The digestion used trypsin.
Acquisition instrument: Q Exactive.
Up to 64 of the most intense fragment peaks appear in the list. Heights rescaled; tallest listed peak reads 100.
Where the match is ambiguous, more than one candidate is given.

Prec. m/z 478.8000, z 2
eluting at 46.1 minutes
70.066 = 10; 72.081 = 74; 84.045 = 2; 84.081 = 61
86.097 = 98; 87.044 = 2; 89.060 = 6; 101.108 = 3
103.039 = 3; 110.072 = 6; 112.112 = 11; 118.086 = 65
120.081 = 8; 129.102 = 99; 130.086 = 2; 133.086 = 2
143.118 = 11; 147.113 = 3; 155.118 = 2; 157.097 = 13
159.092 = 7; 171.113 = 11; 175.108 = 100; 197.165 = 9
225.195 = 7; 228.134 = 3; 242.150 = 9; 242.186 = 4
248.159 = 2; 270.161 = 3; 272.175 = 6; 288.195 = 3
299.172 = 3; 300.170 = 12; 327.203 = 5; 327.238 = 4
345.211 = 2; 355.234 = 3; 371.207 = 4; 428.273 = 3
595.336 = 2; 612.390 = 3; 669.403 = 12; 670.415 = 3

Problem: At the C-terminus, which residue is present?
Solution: V, that is, valine.

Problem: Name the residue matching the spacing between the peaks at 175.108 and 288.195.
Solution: A residue mass of 113.084, that of leucine or isoleucine (L/I), matches the observed gap of 113.087.

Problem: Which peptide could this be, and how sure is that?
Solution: KIWLAGLGV (0.99)

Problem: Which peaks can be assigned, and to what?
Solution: 118.09 is y1 | 175.11 is y2 | 288.20 is y3 | 345.21 is y4 | 242.19 is b2 | 428.27 is b3 | 612.39 is b5 | 669.40 is b6 | 157.10 is y2-H2O | 327.20 is y4-H2O | 101.11 is a1 | 143.12 is internal GL-CO | 171.11 is internal GL | 228.13 is internal GLG | 242.15 is internal LAG | 272.18 is internal IW-CO | 299.17 is internal AGLG | 300.17 is internal IW | 355.23 is internal LAGL | 371.21 is internal WLA | 72.08 is imm(V) | 84.08 is imm(K-NH3) | 86.10 is imm(L/I) | 159.09 is imm(W)

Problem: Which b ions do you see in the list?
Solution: b2, b3, b5 and b6.